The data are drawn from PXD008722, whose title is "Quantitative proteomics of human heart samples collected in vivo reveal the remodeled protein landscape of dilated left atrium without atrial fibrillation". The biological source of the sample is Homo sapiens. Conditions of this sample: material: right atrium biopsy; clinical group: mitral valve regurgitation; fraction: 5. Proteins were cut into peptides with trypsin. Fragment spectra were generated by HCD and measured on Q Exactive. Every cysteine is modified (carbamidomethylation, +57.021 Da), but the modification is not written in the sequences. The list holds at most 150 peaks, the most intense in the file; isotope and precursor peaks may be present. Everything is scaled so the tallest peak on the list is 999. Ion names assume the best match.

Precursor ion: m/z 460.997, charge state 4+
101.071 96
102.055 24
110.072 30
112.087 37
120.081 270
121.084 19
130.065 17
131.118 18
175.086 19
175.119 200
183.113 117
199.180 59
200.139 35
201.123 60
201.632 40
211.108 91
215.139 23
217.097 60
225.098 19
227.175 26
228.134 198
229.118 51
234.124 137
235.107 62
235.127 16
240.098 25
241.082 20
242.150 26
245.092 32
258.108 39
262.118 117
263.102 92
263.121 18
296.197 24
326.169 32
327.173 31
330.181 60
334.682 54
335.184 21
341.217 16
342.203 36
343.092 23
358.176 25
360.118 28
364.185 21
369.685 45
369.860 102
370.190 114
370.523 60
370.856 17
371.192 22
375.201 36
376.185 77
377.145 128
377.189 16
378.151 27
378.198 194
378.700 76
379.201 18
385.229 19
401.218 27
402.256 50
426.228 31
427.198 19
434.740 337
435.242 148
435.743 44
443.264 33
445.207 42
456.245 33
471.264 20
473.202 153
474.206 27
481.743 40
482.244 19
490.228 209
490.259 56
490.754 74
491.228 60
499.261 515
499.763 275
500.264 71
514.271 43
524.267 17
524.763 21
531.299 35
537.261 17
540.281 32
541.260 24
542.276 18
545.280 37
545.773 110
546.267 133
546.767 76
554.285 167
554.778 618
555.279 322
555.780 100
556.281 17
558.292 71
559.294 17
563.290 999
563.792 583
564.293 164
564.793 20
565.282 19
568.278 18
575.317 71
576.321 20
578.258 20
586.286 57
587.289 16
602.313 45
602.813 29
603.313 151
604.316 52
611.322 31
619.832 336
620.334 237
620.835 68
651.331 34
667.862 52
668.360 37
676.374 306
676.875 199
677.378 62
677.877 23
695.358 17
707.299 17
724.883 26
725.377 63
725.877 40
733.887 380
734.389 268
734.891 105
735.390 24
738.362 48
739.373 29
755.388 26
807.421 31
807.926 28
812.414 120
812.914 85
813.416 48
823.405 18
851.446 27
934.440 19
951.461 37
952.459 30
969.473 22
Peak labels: 175.119: y1 | 402.256: y3 | 201.632: y3(2+) | 531.299: y4 | 334.682: y5(2+) | 755.388: y6 | 378.198: y6(2+) | 434.740: y7(2+) | 499.261: y8(2+) | 563.290: y9(2+) | 619.832: y10(2+) | 676.374: y11(2+) | 733.887: y12(2+) | 807.421: y13(2+) | 228.134: b2 | 375.201: b3 | 490.228: b4 | 603.313: b5 | 385.229: y3-17 | 514.271: y4-17 | 651.331: y5-17 | 326.169: y5-17(2+) | 738.362: y6-17 | 369.685: y6-17(2+) | 851.446: y7-17 | 426.228: y7-17(2+) | 490.259: y8-18(2+) | 554.285: y9-18(2+) | 554.778: y9-17(2+) | 611.322: y10-17(2+) | 667.862: y11-17(2+) | 724.883: y12-18(2+) | 725.377: y12-17(2+) | 211.108: b2-17 | 358.176: b3-17 | 473.202: b4-17 | 586.286: b5-17 | 200.139: a2 | 575.317: a5 | 183.113: LS-18 internal | 199.180: LI-28 internal | 201.123: LS internal | 225.098: SH internal | 227.175: LI internal | 229.118: DL internal | 234.124: NF-28 internal | 235.107: FD-28 internal | 240.098: QE-18 internal | 242.150: IQ internal | 258.108: QE internal | 262.118: NF internal | 263.102: FD internal | 342.203: DLI internal | 371.192: IQE internal | 376.185: FDL internal | 377.145: NFD internal | 101.071: imm Q | 102.055: imm E | 110.072: imm H | 112.087: imm R-17 | 120.081: imm F | 121.084: imm F iso1 | 235.127: NF-28 internal iso1 | 263.121: NF internal iso1 | 335.184: y5(2+) iso1 | 377.189: FDL internal iso1 | 378.151: NFD internal iso1 | 378.700: y6(2+) iso1 | 379.201: y6(2+) iso2 | 435.242: y7(2+) iso1 | 435.743: y7(2+) iso2 | 474.206: b4-17 iso1 | 491.228: b4 iso1 | 499.763: y8(2+) iso1 | 500.264: y8(2+) iso2 | 555.279: y9-17(2+) iso1 | 555.780: y9-17(2+) iso2 | 556.281: y9-17(2+) iso3 | 563.792: y9(2+) iso1 | 564.293: y9(2+) iso2 | 564.793: y9(2+) iso3 | 576.321: a5 iso1 | 587.289: b5-17 iso1 | 604.316: b5 iso1 | 620.334: y10(2+) iso1 | 620.835: y10(2+) iso2 | 668.360: y11-17(2+) iso1 | 676.875: y11(2+) iso1 | 677.378: y11(2+) iso2 | 677.877: y11(2+) iso3 | 725.877: y12-17(2+) iso1 | 734.389: y12(2+) iso1 | 734.891: y12(2+) iso2 | 735.390: y12(2+) iso3 | 807.926: y13(2+) iso1
Peptide call: LNFDLIQELSHEARR [near certain, 99%]
Modified residues: none
Theoretical neutral mass: 1839.9591 Da
Bond coverage: 12 of 14
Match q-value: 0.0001
Protein: Myosin-binding protein C, cardiac-type (MYBPC3, Q14896)
Position in protein: 821-835
Species: Homo sapiens